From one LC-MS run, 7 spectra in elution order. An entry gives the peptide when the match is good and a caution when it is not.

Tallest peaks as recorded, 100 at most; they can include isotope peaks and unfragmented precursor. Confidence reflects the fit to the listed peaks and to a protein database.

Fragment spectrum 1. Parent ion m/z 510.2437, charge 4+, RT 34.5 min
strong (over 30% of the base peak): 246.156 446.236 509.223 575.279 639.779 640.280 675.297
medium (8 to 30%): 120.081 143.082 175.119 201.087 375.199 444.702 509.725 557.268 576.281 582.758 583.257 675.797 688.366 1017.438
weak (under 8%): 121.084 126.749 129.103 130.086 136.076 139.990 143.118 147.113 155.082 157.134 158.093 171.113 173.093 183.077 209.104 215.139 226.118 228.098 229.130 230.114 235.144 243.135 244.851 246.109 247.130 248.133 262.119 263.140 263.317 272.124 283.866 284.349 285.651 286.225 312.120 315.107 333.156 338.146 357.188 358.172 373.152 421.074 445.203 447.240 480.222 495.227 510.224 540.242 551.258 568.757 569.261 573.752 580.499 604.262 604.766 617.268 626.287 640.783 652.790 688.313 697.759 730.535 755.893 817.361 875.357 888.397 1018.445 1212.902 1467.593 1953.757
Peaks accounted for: y5 (575.279), y2 (246.156), y4 (446.236), b12²⁺ 13C (640.280), b12²⁺ (639.779), b13²⁺ (675.297), y5-H2O (557.268), y1 (175.119), y5 13C (576.281), imm(F) (120.081), b11²⁺ (582.758), y3 (375.199), b13²⁺ 13C (675.797), AE internal (201.087), b9²⁺ (444.702), b10 (1017.438), b2 (143.082), b11²⁺ 13C (583.257), y6 (688.366), b6 (551.258), y1-NH3 (158.093), b8 (817.361), y4 13C (447.240), y2-NH3 (229.130), b9²⁺ 13C (445.203), b10 13C (1018.445), AE-H2O internal (183.077), b7³⁺ (230.114), AE-CO internal (173.093), b12²⁺ 13C2 (640.783), b7 (688.313), y3-H2O (357.188), b9 (888.397), b3 (272.124), FN internal (262.119), b5 (480.222), LE-CO internal (215.139), EAH internal (338.146), AH internal (209.104), b11-H2O²⁺ (573.752), y3-NH3 (358.172), FNA internal (333.156), LE internal (243.135), imm(F) 13C (121.084)
Interpretation: AAEAHAHEAEFNALEAEAR at M+1, probability 99%
Matched intensity: 74%; Organism: Candidatus Thiodictyon

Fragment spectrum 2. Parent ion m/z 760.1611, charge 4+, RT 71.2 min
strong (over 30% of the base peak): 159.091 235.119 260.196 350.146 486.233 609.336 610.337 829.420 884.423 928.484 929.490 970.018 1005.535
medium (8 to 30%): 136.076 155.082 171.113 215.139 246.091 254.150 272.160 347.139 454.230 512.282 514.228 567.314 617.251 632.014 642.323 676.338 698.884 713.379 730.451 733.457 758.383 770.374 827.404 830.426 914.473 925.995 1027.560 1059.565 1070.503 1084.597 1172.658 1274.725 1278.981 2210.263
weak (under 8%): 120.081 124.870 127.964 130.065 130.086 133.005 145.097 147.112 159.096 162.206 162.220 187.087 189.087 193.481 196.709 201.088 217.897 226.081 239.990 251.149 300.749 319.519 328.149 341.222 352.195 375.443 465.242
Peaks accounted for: y7 (829.420), y5 (609.336), y8 (928.484), b20²⁺ (1005.535), b19²⁺ (970.018), HP internal (235.119), y2 (260.196), PHD internal (350.146), y8 13C (929.490), y5 13C (610.337), y7 13C (830.426), imm(Y) (136.076), b3 (272.160), b5-H2O (454.230), b2 (171.113), y4 (512.282), b6-H2O (567.314), y9 (1027.560), b3-H2O (254.150), b11 (1084.597), LH internal (251.149), AE internal (201.088), y1 (147.112), y1-NH3 (130.086)
Interpretation: LGTAEIESALVLHPHVAEAAVVGYPHDIK at M+1, probability 90%
Matched intensity: 52%; Organism: Candidatus Thiodictyon

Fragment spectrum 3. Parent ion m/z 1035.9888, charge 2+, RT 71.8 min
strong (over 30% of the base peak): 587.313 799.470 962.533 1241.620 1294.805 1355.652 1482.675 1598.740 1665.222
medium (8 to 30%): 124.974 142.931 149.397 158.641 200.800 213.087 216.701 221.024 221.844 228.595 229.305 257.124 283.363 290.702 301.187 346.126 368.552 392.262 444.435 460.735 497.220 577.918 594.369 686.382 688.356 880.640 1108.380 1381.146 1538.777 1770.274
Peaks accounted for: y12 (1355.652), y8 (799.470), y6 (587.313), y9 (962.533), y7 (686.382), b3 (257.124), y3 (301.187), TED internal (346.126)
Interpretation: AGQTEDLDYDYLVNATGPK at M+1, probability 90%
Matched intensity: 32%; Organism: Candidatus Thiodictyon

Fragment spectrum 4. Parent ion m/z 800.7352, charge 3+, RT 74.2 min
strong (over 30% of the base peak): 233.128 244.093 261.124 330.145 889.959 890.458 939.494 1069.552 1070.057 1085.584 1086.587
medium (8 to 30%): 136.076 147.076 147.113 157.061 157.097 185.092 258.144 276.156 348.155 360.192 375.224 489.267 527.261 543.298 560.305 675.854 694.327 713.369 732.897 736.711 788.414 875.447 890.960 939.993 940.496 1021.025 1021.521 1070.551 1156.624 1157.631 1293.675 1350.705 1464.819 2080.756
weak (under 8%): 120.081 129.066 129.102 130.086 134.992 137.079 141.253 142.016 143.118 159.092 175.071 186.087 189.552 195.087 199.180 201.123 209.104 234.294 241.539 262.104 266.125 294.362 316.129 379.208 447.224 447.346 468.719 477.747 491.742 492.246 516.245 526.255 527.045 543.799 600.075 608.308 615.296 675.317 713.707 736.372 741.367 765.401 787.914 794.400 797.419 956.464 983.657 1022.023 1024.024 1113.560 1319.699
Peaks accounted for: y10 (1085.584), y16²⁺ (889.959), PY-CO internal (233.128), y17²⁺ (939.494), y16²⁺ 13C (890.458), SPY-H2O internal (330.145), y10 13C (1086.587), PY internal (261.124), y19²⁺ 13C (1070.057), b3-H2O (244.093), y19²⁺ (1069.552), y18²⁺ (1021.025), y17²⁺ 13C (939.993), imm(Y) (136.076), y19³⁺ (713.369), y16²⁺ 13C2 (890.960), b2-H2O (157.061), y11 (1156.624), y17²⁺ 13C2 (940.496), y8 (875.447), PYV internal (360.192), y7 (788.414), SPY internal (348.155), y13²⁺ (675.854), y13 (1350.705), y12 (1293.675), y2 (276.156), y10²⁺ (543.298), y18²⁺ 13C (1021.521), a2 (147.076), y11 13C (1157.631), y4 (489.267), SP-CO internal (157.097), y1 (147.113), y2-H2O (258.144), y19²⁺ 13C2 (1070.551), y3 (375.224), y5 (560.305), SP internal (185.092), b2 (175.071), imm(W) (159.092), y19³⁺ 13C (713.707), GHA internal (266.125), PYVWE internal (675.317), y10²⁺ 13C (543.799), y15-H2O²⁺ (787.914), precursor-H2O³⁺ (794.400), y18²⁺ 13C2 (1022.023), WE internal (316.129), IGHA internal (379.208), SPYV internal (447.224), b3 (262.104), y1-H2O (129.102), HA internal (209.104), GH internal (195.087), LS internal (201.123), AN internal (186.087), y1-NH3 (130.086), imm(Y) 13C (137.079)
Interpretation: SSSPYVWEIGHAPLSEVANVEK at M+1, probability 99%
Matched intensity: 82%; Organism: Candidatus Thiodictyon

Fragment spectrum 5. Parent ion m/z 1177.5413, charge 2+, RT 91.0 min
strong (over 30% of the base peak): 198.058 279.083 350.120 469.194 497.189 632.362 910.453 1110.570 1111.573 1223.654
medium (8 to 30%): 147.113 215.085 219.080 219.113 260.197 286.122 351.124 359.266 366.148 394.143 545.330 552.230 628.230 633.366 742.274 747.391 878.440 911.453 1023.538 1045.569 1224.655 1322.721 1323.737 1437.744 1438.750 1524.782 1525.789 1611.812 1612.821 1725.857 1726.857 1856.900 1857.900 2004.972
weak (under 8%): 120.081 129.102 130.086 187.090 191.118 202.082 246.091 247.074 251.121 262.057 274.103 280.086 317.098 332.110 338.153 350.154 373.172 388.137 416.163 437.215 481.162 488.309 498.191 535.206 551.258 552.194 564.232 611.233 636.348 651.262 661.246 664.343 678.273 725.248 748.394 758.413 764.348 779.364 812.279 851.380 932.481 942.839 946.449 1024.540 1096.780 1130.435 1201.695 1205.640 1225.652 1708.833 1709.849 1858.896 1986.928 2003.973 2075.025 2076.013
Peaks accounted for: b3 (350.120), b2 (279.083), y10 (1110.570), y11 (1223.654), y6 (632.362), b4 (497.189), y8 (910.453), a4 (469.194), y10 13C (1111.573), y11 13C (1224.655), y7 (747.391), y16 (1725.857), b3-CH4SO (286.122), y15 (1611.812), y9 (1023.538), y17 13C (1857.900), y16 13C (1726.857), y14 (1524.782), y13 (1437.744), y15 13C (1612.821), y14 13C (1525.789), y8 13C (911.453), y12 (1322.721), y17 (1856.900), M[Oxidation]AF internal (366.148), y2 (260.197), y3 (359.266), y5 (545.330), b5 (628.230), b3 13C (351.124), M[Oxidation]A internal (219.080), b2-CH4SO (215.085), y6 13C (633.366), y13 13C (1438.750), y18 13C (2004.972), AF internal (219.113), b6 (742.274), y1 (147.113), SGEV internal (373.172), y9 13C (1024.540), y16-NH3 (1708.833), AFM internal (350.154), y7 13C (748.394), b4 13C (498.191), imm(F) (120.081), y18 (2003.973), b5-CH4SO (564.232), b6-CH4SO (678.273), b6-NH3 (725.248), NS internal (202.082), b3-H2O (332.110), y11 13C2 (1225.652), y4 (488.309), y1-H2O (129.102), SGE internal (274.103), y18-NH3 (1986.928), MN internal (246.091), y16-NH3 13C (1709.849), b2 13C (280.086), y17 13C2 (1858.896), b7-NH3 (812.279), y1-NH3 (130.086), AF-CO internal (191.118), b10 (1130.435), y11-H2O (1205.640)
Interpretation: MM[Oxidation]AFMNSSDVLSLYDSGEVIK at M+1, probability 75%; or M[Oxidation]MAFMNSSDVLSLYDSGEVIK at M+1, probability 25%
Positional isomers that this scan does not fully resolve.
Organism: Candidatus Thiodictyon

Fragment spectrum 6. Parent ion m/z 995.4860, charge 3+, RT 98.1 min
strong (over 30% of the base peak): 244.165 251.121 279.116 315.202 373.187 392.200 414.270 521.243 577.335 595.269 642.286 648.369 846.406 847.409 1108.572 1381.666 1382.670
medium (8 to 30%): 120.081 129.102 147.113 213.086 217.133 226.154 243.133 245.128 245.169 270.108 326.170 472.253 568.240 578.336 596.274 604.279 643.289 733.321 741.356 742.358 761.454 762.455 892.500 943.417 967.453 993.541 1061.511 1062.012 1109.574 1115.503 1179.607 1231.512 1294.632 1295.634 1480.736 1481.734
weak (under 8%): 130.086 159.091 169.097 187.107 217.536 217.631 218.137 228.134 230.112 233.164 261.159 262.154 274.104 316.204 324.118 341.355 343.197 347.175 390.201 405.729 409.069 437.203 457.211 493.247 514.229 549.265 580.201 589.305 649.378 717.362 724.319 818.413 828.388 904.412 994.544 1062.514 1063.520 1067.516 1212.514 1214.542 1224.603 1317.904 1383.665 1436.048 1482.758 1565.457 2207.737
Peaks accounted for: b2 (279.116), y2 (244.165), y3 (315.202), y13 (1381.666), b7 (846.406), y13 13C (1382.670), b3 (392.200), PDLPGD internal (595.269), a2 (251.121), b4 (521.243), y6 (648.369), b7 13C (847.409), y10 (1108.572), y5 (577.335), y4 (414.270), PDL internal (326.170), y9 (993.541), IE internal (243.133), PGD internal (270.108), PD internal (213.086), y12 (1294.632), y11 (1179.607), b10 (1115.503), y14 (1480.736), y1 (147.113), PDLPGD internal 13C (596.274), y7 (761.454), y8 (892.500), y10 13C (1109.574), y12 13C (1295.634), y2-H2O (226.154), y1-H2O (129.102), y5 13C (578.336), y7 13C (762.455), y2 13C (245.169), imm(F) (120.081), y14 13C (1481.734), b6 (733.321), a7 (818.413), b7-H2O (828.388), a4 (493.247), y13 13C2 (1383.665), FIE internal (390.201), y3 13C (316.204), y9 13C (994.544), y1-NH3 (130.086), FI internal (261.159), y6 13C (649.378), FI-CO internal (233.164), QV internal (228.134), AP internal (169.097), SDA internal (274.104), VS internal (187.107)
Interpretation: MFIEPDLPGDP[Oxidation]FQVSDADTMLAYVAPK at M+1, probability 70%; or MFIEPDLP[Oxidation]GDPFQVSDADTMLAYVAPK at M+1, probability 20%
Positional isomers that this scan does not fully resolve.
Organism: Candidatus Thiodictyon

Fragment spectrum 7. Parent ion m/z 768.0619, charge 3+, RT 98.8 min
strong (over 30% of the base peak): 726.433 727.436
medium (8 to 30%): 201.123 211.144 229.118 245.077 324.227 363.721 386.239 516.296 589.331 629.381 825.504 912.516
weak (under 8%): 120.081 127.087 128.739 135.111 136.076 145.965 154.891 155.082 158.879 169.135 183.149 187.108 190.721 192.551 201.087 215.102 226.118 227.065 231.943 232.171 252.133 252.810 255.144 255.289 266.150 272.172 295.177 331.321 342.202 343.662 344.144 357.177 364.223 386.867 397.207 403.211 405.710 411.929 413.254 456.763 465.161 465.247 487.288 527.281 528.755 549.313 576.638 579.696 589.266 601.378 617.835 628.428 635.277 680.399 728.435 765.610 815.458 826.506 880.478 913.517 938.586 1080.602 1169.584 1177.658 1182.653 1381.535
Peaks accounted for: y6 (726.433), y6 13C (727.436), b2 (229.118), y7 (825.504), y6²⁺ (363.721), a2 (201.123), y4 (516.296), y5 (629.381), PL internal (211.144), DE internal (245.077), PLI internal (324.227), y3 (403.211), y2 (272.172), y6 13C2 (728.435), y8 (938.586), b3 (342.202), PL-CO internal (183.149), y10 (1182.653), N[Deamidated]GYE internal (465.161), imm(Y) (136.076), y6²⁺ 13C (364.223), y7 13C (826.506), VD internal (215.102), y2-NH3 (255.144), VD-CO internal (187.108), y7²⁺ (413.254), EVD internal (344.144), DE-H2O internal (227.065)
Interpretation: DLISQN[Deamidated]GYEVDEIVPLIMPR, probability 85%
Matched intensity: 65%; Organism: Candidatus Thiodictyon

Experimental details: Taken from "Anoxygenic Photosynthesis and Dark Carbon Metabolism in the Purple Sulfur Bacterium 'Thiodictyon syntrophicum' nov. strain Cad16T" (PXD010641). Source organism: Candidatus Thiodictyon syntrophicum str. Cad16. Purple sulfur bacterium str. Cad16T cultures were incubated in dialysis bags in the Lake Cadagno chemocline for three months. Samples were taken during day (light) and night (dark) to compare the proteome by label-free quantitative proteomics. Sample conditions: strain: Cad16T; genome: GCA_002813775.1; material: cells from in situ dialysis bag culture; medium: autotrophic Pfennig's medium II; setting: Lake Cadagno chemocline, in situ. The digesting enzyme was trypsin. Instrument and fragmentation method: Q Exactive, HCD.